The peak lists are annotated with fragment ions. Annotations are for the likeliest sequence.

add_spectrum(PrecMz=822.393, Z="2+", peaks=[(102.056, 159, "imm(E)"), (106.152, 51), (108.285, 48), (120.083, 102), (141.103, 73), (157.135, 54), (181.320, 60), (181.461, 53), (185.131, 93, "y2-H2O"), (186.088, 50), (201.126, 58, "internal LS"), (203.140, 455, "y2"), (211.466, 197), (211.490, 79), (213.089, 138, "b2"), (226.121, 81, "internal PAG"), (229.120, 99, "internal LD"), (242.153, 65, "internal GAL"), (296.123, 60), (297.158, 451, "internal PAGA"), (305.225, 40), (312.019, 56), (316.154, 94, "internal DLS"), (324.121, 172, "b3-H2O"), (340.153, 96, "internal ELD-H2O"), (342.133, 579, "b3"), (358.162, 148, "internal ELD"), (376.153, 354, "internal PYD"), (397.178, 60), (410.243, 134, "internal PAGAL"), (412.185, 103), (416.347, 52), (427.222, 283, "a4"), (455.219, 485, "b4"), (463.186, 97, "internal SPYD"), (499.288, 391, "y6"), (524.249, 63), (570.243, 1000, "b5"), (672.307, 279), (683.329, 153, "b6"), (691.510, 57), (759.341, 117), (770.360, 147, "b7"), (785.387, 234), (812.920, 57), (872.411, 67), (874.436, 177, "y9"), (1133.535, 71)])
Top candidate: [-17.0265]-QTELDLSPYDPAGALA
Match confidence: 0.99
Modified residues: cyclisation to pyroglutamate on the N-terminus
Elemental formula: C73H110N16O27
Theoretical neutral mass: 1642.7726 Da
Matched intensity: 74%
Source protein: Uncharacterized oxidoreductase YurR (yurR, O32159)
Position in protein: 357-372

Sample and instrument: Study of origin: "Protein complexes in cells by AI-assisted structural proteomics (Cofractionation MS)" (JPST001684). organism=Bacillus subtilis subsp. subtilis str. 168. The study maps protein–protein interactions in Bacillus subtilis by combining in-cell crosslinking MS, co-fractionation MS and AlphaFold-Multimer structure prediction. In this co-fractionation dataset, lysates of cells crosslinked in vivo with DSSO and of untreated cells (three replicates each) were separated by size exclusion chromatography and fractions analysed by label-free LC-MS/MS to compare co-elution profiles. Recorded for this sample: strain: 168. The protease here was trypsin. Measured on Q Exactive.